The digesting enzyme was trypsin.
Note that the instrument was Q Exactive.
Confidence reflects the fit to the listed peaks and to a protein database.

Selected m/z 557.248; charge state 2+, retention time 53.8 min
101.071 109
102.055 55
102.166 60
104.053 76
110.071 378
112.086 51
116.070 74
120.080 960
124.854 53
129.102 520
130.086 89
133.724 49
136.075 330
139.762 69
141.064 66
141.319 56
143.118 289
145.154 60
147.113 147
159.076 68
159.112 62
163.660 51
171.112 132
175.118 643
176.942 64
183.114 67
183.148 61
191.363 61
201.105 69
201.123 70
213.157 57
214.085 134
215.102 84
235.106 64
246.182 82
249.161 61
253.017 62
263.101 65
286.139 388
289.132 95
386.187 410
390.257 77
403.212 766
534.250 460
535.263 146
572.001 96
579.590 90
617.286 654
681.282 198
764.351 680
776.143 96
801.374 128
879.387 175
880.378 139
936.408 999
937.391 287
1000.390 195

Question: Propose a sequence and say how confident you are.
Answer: LGDFM(+15.99)MPMR (very high)

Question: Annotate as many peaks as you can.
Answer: 104.053 (imm(M)), 112.086 (imm(R-NH3)), 120.080 (imm(F)), 143.118 (a2), 171.112 (b2), 175.118 (y1), 235.106 (internal-DF-CO), 263.101 (internal-DF), 286.139 (b3), 289.132 (y2-NH3), 386.187 (y3-NH3), 403.212 (y3), 534.250 (y4), 617.286 (y5-CH4SO), 681.282 (y5), 764.351 (y6-CH4SO), 879.387 (y7-CH4SO), 936.408 (y8-CH4SO)

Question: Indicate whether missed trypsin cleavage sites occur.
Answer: Missed sites: 0.